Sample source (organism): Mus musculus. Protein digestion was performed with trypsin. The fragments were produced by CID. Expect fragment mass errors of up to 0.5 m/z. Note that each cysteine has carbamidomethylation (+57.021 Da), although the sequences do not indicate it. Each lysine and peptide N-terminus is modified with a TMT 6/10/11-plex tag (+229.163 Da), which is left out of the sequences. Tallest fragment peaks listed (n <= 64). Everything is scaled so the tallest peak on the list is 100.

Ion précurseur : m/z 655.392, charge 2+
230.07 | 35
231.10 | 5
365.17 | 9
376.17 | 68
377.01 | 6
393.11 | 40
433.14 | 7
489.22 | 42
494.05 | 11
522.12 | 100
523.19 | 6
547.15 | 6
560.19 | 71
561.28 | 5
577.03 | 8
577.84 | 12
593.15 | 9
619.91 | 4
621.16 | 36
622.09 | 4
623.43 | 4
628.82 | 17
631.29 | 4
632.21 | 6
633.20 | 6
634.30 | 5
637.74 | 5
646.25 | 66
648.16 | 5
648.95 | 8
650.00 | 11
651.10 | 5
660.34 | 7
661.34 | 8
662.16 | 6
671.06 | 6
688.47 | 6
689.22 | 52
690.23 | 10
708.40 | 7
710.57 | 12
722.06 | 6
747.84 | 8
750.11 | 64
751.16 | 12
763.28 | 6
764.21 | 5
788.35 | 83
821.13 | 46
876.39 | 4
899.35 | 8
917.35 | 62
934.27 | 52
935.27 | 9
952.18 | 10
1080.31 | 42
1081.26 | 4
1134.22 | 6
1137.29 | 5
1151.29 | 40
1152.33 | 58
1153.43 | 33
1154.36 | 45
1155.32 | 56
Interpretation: YEVEALK - 99%
Mods: only the fixed ones; Chemical formula: C55[13C]8H102N10[15N]2O17; Matched intensity: 62%; Cleavages seen: 6 of 6; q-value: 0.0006; Neutral mass: 1308.769 Da
Peak identities:
376.17  y1+
489.22  y2+
560.19  y3+
689.22  y4+
788.35  y5+
917.35  y6+
393.11  b1+
522.12  b2+
621.16  b3+
750.11  b4+
821.13  b5+
934.27  b6+
899.35  y6-H2O+
365.17  a1+
494.05  a2+
593.15  a3+
646.25  parent-H2O++
377.01  y1+ isotope
523.19  b2+ isotope
561.28  y3+ isotope
622.09  b3+ isotope
690.23  y4+ isotope
751.16  b4+ isotope
935.27  b6+ isotope